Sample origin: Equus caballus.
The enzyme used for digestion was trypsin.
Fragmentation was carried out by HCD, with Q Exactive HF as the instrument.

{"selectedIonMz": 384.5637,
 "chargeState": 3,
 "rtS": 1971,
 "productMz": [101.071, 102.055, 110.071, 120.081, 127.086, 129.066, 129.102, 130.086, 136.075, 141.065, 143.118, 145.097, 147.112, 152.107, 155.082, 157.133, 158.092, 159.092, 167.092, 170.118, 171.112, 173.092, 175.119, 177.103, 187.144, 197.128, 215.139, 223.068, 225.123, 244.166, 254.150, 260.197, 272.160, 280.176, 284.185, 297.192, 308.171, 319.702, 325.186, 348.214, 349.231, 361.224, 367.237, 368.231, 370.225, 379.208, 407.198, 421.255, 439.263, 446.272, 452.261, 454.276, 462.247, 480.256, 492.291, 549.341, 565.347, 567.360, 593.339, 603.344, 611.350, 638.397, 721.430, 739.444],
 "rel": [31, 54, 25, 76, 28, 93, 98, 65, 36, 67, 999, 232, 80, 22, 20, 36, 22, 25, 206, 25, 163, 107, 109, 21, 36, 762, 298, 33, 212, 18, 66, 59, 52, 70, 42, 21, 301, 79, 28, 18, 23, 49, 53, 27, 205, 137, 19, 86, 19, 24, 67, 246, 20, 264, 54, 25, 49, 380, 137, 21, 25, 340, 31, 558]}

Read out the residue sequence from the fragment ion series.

Precursor m/z 384.5637 at 3+ works out to 1150.669 Da neutral mass.

From the C-terminus, the y series, with water plus one proton (19.018) as its origin:
y1 147.112: +128.094 = K
y2 260.197: +113.085 = L/I
y3 454.276: +194.079 = H(+57.02)
y4 567.360: +113.084 = L/I
y5 638.397: +71.037 = A
y6 739.444: +101.047 = T
Spacing between the final y ion and MH+: 412.23 = a gap of unknown composition

Combined: <412.23>TALH[Carbamidomethyl]LK. These steps give only the mass of each gap. L = Leu or Ile.

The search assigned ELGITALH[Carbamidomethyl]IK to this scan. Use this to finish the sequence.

The gap of 412.23 is ELGI, calculated 412.232.
Its calculated mass is 1150.671 Da, and the precursor gives 1150.669.

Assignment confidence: 90%
Peak annotations: y1 = 147.11, y2 = 260.20, y3 = 454.28, y4 = 567.36, y4++ = 284.19, y5 = 638.40, y5++ = 319.70, y6 = 739.44, y6++ = 370.23, y1-H2O = 129.10, y1-NH3 = 130.09, y6-H2O = 721.43, y6-H2O++ = 361.22, y8-H2O++ = 446.27, b2-H2O = 225.12, a1 = 102.06, a2 = 215.14, a3 = 272.16, internal ALH[Carbamidomethyl] = 379.21, internal LH[Carbamidomethyl]I = 421.26, internal TALH[Carbamidomethyl] = 480.26, internal ALH[Carbamidomethyl]I = 492.29, imm H = 110.07